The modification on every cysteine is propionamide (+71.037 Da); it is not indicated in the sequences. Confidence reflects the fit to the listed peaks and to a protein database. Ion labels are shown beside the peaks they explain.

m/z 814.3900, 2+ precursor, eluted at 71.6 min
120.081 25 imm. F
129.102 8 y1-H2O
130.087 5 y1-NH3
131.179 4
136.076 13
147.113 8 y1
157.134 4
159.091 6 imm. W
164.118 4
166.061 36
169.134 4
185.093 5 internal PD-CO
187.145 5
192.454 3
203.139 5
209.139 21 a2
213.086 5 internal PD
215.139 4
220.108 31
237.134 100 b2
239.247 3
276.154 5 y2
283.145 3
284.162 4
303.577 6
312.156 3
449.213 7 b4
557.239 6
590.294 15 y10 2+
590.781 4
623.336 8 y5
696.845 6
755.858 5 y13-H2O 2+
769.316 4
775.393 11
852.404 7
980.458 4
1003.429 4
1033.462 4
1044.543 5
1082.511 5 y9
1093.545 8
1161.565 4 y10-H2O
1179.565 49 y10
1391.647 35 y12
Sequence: VHPDPGTWDSFLEK, 0.90
Formula: C75H106N18O23; Calculated monoisotopic mass: 1626.7678 Da; Mass error: -1.5 ppm; Matched intensity: 62%; From protein: Sulfotransferase 1A1 (SULT1A1, P50227); Protein positions: 148-161; Observed mass: 1626.765 Da

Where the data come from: The biological source of the sample is Bos taurus. Conditions of this sample: strain: German Holstein; material: kidney cortex and medulla; medium: total mixed ration, 15% crude protein. Proteolysis: trypsin. Spectrometer: Q Exactive HF.